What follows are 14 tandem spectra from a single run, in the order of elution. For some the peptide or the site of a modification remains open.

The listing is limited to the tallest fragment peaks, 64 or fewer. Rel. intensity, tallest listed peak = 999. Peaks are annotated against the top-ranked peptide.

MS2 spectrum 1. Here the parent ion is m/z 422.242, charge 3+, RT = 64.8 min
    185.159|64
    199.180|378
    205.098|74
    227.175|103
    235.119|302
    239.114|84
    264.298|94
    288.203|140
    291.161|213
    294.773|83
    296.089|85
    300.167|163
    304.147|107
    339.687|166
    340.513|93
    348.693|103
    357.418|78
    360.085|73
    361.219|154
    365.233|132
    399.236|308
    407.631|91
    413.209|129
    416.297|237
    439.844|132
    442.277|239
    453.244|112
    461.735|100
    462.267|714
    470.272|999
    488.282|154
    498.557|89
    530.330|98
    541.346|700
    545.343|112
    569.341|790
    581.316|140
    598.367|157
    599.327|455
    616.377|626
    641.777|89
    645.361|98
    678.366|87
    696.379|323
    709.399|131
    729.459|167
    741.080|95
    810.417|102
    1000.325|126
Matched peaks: {"int PH": 235.119, "int HT": 239.114, "y5-H2O^2+": 291.161, "y5^2+": 300.167, "y6-H2O^2+": 339.687, "y6^2+": 348.693, "y3": 361.219, "b3": 399.236, "a4": 442.277, "b4-NH3": 453.244, "y4": 462.267, "b4": 470.272, "a5": 541.346, "b5": 569.341, "y5-H2O": 581.316, "y5": 599.327, "y6-H2O": 678.366, "y6": 696.379}
Plausible peptides: {"RLEAVPHTSVR": "99%"}

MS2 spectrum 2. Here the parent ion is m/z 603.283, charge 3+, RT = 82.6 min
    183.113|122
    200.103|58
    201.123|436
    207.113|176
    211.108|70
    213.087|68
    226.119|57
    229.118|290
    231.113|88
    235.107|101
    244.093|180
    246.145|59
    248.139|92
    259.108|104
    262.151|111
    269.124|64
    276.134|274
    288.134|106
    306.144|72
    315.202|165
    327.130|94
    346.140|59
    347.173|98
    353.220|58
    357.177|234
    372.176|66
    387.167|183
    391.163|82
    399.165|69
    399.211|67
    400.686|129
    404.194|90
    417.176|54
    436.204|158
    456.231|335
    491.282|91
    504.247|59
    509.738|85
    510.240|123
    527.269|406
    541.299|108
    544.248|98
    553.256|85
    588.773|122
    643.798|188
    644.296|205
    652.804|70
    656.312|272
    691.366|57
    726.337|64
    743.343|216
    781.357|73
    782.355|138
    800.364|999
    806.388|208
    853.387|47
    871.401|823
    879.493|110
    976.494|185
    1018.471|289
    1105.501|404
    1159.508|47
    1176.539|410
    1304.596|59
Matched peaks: {"int QA": 200.103, "a2": 201.123, "int SF-CO": 207.113, "b2-H2O": 211.108, "b2": 229.118, "int SF": 235.107, "int DQ": 244.093, "int QF-CO": 248.139, "y2": 262.151, "int QF": 276.134, "int ASF-H2O": 288.134, "int ASF": 306.144, "int FQA": 347.173, "b3": 357.177, "y7^2+": 372.176, "int DQF": 391.163, "y3": 399.211, "y8^2+": 400.686, "int QFQ": 404.194, "y9^2+": 436.204, "y4": 456.231, "b4": 504.247, "y10^2+": 509.738, "y5-NH3": 510.240, "y5": 527.269, "y11-H2O^2+": 544.248, "y11^2+": 553.256, "y12^2+": 588.773, "y13-H2O^2+": 643.798, "y13-NH3^2+": 644.296, "y13^2+": 652.804, "y6": 656.312, "y14^2+": 726.337, "y7": 743.343, "y15-H2O^2+": 781.357, "y8-H2O": 782.355, "y8": 800.364, "y9-H2O": 853.387, "y9": 871.401, "y10": 1018.471, "y11": 1105.501, "y12-NH3": 1159.508, "y12": 1176.539, "y13": 1304.596}
Plausible peptides: {"LDQFQASFAGSEAGHSR": "99%"}
Probably mixed in: EVGLDAESLSGK, charge 2, m/z 602.81; its peaks: y5 491.282, y7 691.366, y8 806.388, y10 976.494

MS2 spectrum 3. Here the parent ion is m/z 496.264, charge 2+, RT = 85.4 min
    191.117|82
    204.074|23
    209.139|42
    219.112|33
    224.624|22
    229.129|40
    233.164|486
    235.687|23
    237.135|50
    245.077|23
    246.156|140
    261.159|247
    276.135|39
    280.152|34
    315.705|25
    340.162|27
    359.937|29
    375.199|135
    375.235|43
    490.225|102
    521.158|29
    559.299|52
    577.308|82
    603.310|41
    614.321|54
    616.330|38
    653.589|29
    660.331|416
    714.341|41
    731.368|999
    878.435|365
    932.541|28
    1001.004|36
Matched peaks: {"int FA-CO": 191.117, "int FA": 219.112, "y2-NH3": 229.129, "a2": 233.164, "int DE": 245.077, "y2": 246.156, "b2": 261.159, "int FAG": 276.135, "y3": 375.199, "y4": 490.225, "y5": 603.310, "y6": 660.331, "y7-NH3": 714.341, "y7": 731.368, "y8": 878.435}
Plausible peptides: {"IFAGIDEAR": "99%"}

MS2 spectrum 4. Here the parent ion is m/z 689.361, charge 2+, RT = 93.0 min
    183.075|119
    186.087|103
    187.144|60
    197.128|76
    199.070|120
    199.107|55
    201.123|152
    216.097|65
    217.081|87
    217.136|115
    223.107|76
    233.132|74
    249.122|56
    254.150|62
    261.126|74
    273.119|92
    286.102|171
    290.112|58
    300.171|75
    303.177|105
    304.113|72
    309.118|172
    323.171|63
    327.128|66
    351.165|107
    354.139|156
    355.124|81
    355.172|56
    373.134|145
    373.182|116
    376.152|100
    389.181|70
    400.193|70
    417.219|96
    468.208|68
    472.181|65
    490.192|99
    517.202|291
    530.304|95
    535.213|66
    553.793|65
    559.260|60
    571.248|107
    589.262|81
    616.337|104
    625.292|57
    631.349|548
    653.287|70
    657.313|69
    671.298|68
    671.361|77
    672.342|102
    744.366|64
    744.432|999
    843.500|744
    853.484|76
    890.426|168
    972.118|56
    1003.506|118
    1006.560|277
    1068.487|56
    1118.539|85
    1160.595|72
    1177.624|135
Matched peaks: {"b2-H2O": 183.075, "y3": 303.177, "b4-H2O": 354.139, "b4-NH3": 355.124, "y4-NH3": 400.193, "y4": 417.219, "b5-H2O": 517.202, "y5": 530.304, "b5": 535.213, "y6": 631.349, "y7": 744.432, "y8": 843.500, "y9": 1006.560, "y11-NH3": 1160.595, "y11": 1177.624}
Plausible peptides: {"EAGNYVITINGAR": "99%"}

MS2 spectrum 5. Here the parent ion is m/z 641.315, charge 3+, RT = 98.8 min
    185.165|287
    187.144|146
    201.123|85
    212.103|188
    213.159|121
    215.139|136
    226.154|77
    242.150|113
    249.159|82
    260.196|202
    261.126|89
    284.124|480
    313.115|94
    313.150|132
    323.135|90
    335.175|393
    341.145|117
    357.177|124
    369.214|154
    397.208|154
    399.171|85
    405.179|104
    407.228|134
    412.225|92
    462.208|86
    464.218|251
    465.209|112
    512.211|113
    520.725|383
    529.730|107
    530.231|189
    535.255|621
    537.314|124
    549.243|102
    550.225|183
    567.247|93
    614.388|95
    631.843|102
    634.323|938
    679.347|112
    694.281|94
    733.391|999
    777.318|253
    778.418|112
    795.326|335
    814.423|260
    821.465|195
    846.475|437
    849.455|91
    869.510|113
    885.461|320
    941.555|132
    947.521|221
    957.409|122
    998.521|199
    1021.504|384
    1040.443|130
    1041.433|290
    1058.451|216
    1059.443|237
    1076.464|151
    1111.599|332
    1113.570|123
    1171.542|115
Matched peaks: {"int IV-CO": 185.165, "int TI-CO": 187.144, "int IV": 213.159, "int TI": 215.139, "y2-NH3": 261.126, "b3-H2O": 313.115, "y3": 335.175, "int VAEG": 357.177, "y4": 464.218, "b10-H2O^2+": 529.730, "y5": 535.255, "b5-H2O": 549.243, "b5-NH3": 550.225, "b5": 567.247, "y6": 634.323, "b7-NH3": 694.281, "y7": 733.391, "b8-NH3": 795.326, "y8": 846.475, "y9": 947.521, "b9-H2O": 957.409, "b10-H2O": 1058.451, "b10-NH3": 1059.443, "b10": 1076.464, "b11-H2O": 1171.542}
Plausible peptides: {"QSDVHSGTYTIVVAEGMK": "90%"}

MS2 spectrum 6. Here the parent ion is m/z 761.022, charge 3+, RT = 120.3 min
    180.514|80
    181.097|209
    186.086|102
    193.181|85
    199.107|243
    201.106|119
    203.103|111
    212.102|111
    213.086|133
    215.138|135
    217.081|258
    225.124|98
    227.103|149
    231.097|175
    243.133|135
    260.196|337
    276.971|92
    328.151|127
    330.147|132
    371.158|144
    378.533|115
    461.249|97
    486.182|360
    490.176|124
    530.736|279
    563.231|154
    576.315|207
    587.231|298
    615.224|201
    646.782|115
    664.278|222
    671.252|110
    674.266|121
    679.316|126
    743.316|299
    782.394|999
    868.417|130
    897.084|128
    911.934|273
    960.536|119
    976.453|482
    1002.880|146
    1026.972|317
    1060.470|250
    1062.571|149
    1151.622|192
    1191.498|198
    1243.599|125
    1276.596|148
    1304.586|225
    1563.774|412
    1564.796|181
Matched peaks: {"a2": 201.106, "y2": 260.196, "int PTE": 328.151, "b3": 330.147, "y9^2+": 576.315, "int PTESGD": 587.231, "b14^2+": 743.316, "y13^2+": 782.394, "y15^2+": 868.417, "y16^2+": 911.934, "y17^2+": 976.453, "y18^2+": 1026.972, "y8-H2O": 1062.571, "y9": 1151.622, "y13": 1563.774}
Plausible peptides: {"MPTESGDPEADAQRYEMLLK": "90%"}

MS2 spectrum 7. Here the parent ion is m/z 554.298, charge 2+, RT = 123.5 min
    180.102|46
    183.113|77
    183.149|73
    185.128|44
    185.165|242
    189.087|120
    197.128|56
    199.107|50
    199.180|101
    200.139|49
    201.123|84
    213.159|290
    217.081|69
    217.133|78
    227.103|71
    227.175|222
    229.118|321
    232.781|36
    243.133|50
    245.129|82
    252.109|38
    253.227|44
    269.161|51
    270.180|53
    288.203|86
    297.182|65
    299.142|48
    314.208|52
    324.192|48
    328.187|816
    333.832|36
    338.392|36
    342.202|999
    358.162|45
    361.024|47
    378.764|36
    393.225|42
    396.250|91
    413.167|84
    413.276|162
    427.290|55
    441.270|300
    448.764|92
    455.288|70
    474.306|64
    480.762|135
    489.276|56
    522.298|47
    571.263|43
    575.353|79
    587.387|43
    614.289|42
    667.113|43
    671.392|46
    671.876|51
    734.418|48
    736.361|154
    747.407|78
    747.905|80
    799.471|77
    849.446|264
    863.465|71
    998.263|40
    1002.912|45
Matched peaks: {"a2": 217.133, "b2": 245.129, "y2": 288.203, "y8-CH4SO^2+": 448.764, "y4": 474.306, "y8^2+": 480.762, "precursor-CH4SO^2+": 522.298, "y5": 587.387, "y6": 734.418, "y7-CH4SO": 799.471, "y7": 863.465}
Plausible peptides: {"FPEM[+15.9949]ISVLR": "90%"}

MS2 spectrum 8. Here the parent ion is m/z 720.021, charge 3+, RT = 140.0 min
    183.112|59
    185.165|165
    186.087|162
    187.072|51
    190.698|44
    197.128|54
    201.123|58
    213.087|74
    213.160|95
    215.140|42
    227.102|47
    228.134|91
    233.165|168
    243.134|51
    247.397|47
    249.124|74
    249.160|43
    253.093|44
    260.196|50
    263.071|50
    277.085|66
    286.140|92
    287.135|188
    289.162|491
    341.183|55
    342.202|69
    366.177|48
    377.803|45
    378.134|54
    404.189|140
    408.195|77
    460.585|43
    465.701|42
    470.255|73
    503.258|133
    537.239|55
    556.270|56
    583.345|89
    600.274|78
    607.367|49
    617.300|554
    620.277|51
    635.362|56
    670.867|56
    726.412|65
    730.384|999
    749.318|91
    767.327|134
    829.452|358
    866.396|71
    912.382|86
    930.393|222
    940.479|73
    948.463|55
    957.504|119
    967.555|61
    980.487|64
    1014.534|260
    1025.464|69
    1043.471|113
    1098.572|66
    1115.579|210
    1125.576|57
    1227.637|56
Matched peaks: {"int VI-CO": 185.165, "int GQ": 186.087, "int IT-H2O": 197.128, "int VI": 213.160, "int IT": 215.140, "int QV": 228.134, "a2": 233.165, "int M[+15.9949]E": 277.085, "int TGQ": 287.135, "y3": 289.162, "int M[+15.9949]ET": 378.134, "y4": 404.189, "b3": 408.195, "y9-H2O^2+": 470.255, "y5": 503.258, "b4": 537.239, "y6-NH3": 600.274, "y6": 617.300, "b5-H2O": 620.277, "y7": 730.384, "b6-H2O": 749.318, "b6": 767.327, "y8": 829.452, "b7-CH4SO": 866.396, "b7-H2O": 912.382, "b7": 930.393, "y9-NH3": 940.479, "y9": 957.504, "y10": 1014.534, "b8-H2O": 1025.464, "b8": 1043.471, "y11": 1115.579}
Plausible peptides: {"FLM[+15.9949]ETEYITGQVINVDGGR": "99%"}

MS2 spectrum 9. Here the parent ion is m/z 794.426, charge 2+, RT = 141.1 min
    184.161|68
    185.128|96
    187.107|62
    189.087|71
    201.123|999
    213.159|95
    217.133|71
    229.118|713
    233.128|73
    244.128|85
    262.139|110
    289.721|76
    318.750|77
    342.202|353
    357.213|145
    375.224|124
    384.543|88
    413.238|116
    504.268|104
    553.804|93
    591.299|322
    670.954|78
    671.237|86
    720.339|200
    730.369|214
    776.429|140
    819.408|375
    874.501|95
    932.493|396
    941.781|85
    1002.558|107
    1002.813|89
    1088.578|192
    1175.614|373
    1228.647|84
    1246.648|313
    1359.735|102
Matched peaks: {"int LA": 185.128, "a2": 201.123, "int VI": 213.159, "b2": 229.118, "y2-H2O": 244.128, "y2": 262.139, "b3": 342.202, "y3-H2O": 357.213, "y3": 375.224, "b4": 413.238, "y4": 504.268, "y5": 591.299, "y6": 720.339, "y7": 819.408, "y8": 932.493, "y10": 1088.578, "y11": 1175.614, "y12-H2O": 1228.647, "y12": 1246.648, "y13": 1359.735}
Plausible peptides: {"DILASGVIVESELDK": "99%"}

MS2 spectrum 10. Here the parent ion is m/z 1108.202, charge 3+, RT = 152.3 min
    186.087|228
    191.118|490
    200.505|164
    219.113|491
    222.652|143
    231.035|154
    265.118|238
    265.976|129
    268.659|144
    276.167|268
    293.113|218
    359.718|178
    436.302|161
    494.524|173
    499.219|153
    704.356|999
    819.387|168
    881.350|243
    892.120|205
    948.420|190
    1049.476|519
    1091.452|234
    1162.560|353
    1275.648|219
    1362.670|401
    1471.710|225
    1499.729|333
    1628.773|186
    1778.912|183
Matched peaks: {"int GQ": 186.087, "a2": 191.118, "b2": 219.113, "int YE-CO": 265.118, "y2": 276.167, "int YE": 293.113, "y6": 704.356, "y7": 819.387, "y8": 948.420, "y9": 1049.476, "y10": 1162.560, "y11": 1275.648, "y12": 1362.670, "y13": 1499.729, "y14": 1628.773}
Plausible peptides: {"AFYEGQVELEDVKSVEHSIITEDGIEETR": "90%"}

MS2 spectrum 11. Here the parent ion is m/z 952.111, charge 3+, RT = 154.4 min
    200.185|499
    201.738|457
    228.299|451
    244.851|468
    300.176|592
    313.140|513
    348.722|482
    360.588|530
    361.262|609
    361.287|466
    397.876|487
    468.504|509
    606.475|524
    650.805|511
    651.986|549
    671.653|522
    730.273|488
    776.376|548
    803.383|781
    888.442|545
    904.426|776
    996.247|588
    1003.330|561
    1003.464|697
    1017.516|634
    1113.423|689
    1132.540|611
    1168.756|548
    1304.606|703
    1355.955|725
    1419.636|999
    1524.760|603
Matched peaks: {"b7": 803.383, "b8": 904.426, "b9": 1017.516, "b10": 1132.540}
Plausible peptides: {"RPPGYTMTIDGNDVASEVSDVLDQM[+15.9949]K": "60%"}

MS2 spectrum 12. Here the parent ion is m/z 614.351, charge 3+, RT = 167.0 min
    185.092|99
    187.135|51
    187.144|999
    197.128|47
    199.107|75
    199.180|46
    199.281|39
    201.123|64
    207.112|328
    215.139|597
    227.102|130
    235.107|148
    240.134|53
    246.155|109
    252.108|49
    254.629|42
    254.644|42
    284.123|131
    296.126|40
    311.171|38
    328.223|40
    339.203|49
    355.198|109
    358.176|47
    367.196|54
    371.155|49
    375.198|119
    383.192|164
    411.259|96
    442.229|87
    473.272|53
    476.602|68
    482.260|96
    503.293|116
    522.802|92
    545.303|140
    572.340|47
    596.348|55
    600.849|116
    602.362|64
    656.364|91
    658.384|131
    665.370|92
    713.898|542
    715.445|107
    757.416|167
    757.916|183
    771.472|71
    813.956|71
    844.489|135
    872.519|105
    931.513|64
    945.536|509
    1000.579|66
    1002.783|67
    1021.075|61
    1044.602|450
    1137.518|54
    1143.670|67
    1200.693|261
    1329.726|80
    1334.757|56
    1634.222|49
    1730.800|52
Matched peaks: {"int SP": 185.092, "a2": 187.144, "b2-H2O": 197.128, "int PE-CO": 199.107, "int LS": 201.123, "b2": 215.139, "int PE": 227.102, "int PEG": 284.123, "b3": 328.223, "int SPEG": 371.155, "y3": 375.198, "int PEGV": 383.192, "int LLSP": 411.259, "y8^2+": 473.272, "int PEGVV": 482.260, "y4": 503.293, "y9^2+": 522.802, "y10^2+": 572.340, "y11^2+": 600.849, "y5": 602.362, "y12-H2O^2+": 656.364, "y12^2+": 665.370, "y13^2+": 713.898, "y6": 715.445, "y14^2+": 757.416, "y14^2+ isotope": 757.916, "y15^2+": 813.956, "y7": 844.489, "y8": 945.536, "y9": 1044.602, "y10": 1143.670, "y11": 1200.693, "y12": 1329.726}
Plausible peptides: {"TLLSPEGVVTELVKAER": "99%"}
Probably mixed in: YALGSVLNHVM[+15.9949]LHQTIIGLEAR, charge 4, m/z 613.58; its peaks: b2 235.107, y2 246.155, y5 545.303, y6 658.384, y7 771.472, y8 872.519, y9 1000.579

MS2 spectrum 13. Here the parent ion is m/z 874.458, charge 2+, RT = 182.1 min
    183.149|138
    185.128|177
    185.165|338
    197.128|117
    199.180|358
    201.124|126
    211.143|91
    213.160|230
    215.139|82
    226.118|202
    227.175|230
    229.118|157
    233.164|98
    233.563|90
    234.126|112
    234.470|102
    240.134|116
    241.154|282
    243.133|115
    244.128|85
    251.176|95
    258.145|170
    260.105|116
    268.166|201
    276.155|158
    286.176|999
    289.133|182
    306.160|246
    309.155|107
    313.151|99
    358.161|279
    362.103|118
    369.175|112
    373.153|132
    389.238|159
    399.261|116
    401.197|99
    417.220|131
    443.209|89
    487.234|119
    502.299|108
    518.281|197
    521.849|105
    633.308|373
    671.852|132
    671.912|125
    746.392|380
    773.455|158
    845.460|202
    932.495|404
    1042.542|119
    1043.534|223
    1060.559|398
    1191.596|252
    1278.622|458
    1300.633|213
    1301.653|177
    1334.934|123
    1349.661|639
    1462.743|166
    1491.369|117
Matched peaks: {"int AL": 185.128, "int VL-CO": 185.165, "int LI-CO": 199.180, "int LD-CO": 201.124, "int VL": 213.160, "int EL-CO": 215.139, "int LI": 227.175, "int LD": 229.118, "int EL": 243.133, "y2-H2O": 258.145, "int MQ": 260.105, "b3-H2O": 268.166, "y2": 276.155, "b3": 286.176, "int LDE": 358.161, "y3": 389.238, "b4": 399.261, "y4": 518.281, "y5": 633.308, "y6": 746.392, "y7": 845.460, "y8": 932.495, "y9-H2O": 1042.542, "y9-NH3": 1043.534, "y9": 1060.559, "y10": 1191.596, "y11": 1278.622, "y12": 1349.661, "y13": 1462.743}
Plausible peptides: {"TALIASMQSVLDELEK": "98%"}

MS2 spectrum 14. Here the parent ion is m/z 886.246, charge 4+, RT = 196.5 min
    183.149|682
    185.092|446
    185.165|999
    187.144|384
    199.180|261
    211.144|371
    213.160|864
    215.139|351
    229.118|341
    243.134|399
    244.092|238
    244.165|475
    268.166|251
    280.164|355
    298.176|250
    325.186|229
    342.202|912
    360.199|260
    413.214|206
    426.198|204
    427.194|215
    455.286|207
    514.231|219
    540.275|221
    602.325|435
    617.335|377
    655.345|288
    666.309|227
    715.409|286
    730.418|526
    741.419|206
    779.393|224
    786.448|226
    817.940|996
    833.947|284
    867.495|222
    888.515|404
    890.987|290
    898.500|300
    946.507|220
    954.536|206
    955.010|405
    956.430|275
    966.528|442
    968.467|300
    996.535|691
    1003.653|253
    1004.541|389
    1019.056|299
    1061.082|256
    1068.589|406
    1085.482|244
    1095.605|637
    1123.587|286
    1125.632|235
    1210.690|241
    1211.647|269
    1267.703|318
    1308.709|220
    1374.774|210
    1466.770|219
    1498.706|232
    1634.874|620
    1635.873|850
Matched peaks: {"b4-NH3^2+": 211.144, "y3": 360.199, "y5": 602.325, "b11-H2O^2+": 617.335, "y6": 715.409, "y7": 786.448, "y16^2+": 833.947, "y18-NH3^2+": 946.507, "y18^2+": 955.010, "y19^2+": 1004.541, "y20^2+": 1061.082, "y12": 1211.647, "b12": 1308.709}
Plausible peptides: {"KIVPLNEETINGLLVELADRIPAAADAILEANR": "75%", "IVPLNEETINGLLVELADRIPAAADAILEANRK": "15%"}
More than one peptide fits the precursor and some of the fragments.

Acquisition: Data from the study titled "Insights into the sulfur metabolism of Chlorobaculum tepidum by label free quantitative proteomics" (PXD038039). The sample comes from Chlorobaculum tepidum TLS. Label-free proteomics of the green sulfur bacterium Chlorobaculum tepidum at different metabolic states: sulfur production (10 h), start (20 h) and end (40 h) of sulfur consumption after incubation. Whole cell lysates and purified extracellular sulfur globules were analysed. The protease here was trypsin. Fragmentation by HCD.